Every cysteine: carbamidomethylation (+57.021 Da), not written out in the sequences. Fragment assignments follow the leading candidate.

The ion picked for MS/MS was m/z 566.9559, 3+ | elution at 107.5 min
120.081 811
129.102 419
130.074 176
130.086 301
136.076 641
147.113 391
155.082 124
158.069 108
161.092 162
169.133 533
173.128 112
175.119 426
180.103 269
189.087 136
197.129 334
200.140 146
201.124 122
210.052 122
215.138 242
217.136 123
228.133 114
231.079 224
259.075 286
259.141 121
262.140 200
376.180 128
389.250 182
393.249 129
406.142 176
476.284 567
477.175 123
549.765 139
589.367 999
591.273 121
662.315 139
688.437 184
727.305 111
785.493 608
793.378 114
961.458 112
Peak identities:
- y(1), 147.113
- y(2), 262.140
- y(3), 376.180
- y(5), 591.273
- y(6), 662.315
- y(9), 961.458
- y(10)^2+, 549.765
- y(14)^2+, 793.378
- y(1)-H2O, 129.102
- y(1)-NH3, 130.086
- b(2)-CH4SO, 197.129
Putative peptide: IM[Oxidation]NLIHDALASQNDK (confidence 99%)
Modified residues: oxidation on M2 | Error: +3.1 ppm | Intensity explained: 23% | Cleavages seen: 8 of 14 | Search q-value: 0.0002 | Observed mass: 1697.846 Da | Residues whose order the peaks leave open: M2-I5, D7-L9, S11-Q12

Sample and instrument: The study covers Caenorhabditis elegans and Homo sapiens. The protease used was trypsin. Instrument: Q Exactive HF, HCD.